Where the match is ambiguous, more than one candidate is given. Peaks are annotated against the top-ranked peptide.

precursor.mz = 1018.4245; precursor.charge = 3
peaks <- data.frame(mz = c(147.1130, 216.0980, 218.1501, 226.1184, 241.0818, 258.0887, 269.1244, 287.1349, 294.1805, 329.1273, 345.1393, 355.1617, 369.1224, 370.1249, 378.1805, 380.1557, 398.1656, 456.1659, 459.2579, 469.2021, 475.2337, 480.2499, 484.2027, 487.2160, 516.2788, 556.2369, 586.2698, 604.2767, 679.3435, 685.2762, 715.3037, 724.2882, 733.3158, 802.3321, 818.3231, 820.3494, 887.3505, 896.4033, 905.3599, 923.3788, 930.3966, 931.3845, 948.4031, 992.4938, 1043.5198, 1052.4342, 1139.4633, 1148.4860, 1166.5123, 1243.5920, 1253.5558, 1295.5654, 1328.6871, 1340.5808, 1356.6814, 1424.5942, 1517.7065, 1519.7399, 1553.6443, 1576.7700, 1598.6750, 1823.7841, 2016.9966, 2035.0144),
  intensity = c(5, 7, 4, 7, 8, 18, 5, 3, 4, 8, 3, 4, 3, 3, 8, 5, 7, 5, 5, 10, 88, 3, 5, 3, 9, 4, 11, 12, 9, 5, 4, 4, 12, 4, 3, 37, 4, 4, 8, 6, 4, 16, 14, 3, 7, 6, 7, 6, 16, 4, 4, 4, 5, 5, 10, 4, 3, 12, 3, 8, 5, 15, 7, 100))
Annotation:
475.2337 y4+
820.3494 y7+
258.0887 internal-PC(cam)
1166.5123 y10+
931.3845 y8-NH3+
948.4031 y8+
733.3158 y6+
604.2767 y5+
586.2698 y5-H2O+
469.2021 b5-H2O+
905.3599 b9-H2O+
378.1805 y3+
329.1273 internal-PC(cam)A
398.1656 b4-H2O+
1139.4633 b11-H2O+
216.0980 internal-SQ
1052.4342 b10-H2O+
923.3788 b9+
147.1130 y1+
685.2762 b7-H2O+
269.1244 internal-GTQ-H2O
1424.5942 y12+
218.1501 y2+
1295.5654 y11+
802.3321 y7-H2O+
556.2369 b6-H2O+
715.3037 y6-H2O+
930.3966 y8-H2O+
1553.6443 y13+
287.1349 internal-GTQ
345.1393 internal-SQE
487.2160 b5+
Top candidate: EGTQASEGYFSQSQEEEFAQSEEPC(cam)AK
Reliability: very high, 99%
PTMs: carbamidomethylation on C25
Calculated mass: 3052.2516 Da
Error: +0.0 ppm
Bonds covered: 14 of 26
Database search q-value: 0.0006
Observed mass: 3052.252 Da

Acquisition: The sample analysed here came from Cricetulus griseus. Recorded for this sample: strain: CHO cells; material: cells; extract: membrane fraction. The peptides result from digestion with trypsin. The mass spectrometer used for acquisition was Q Exactive HF. These are deconvoluted peaks, so an ion of higher charge, the precursor included, can appear at its 1+ m/z.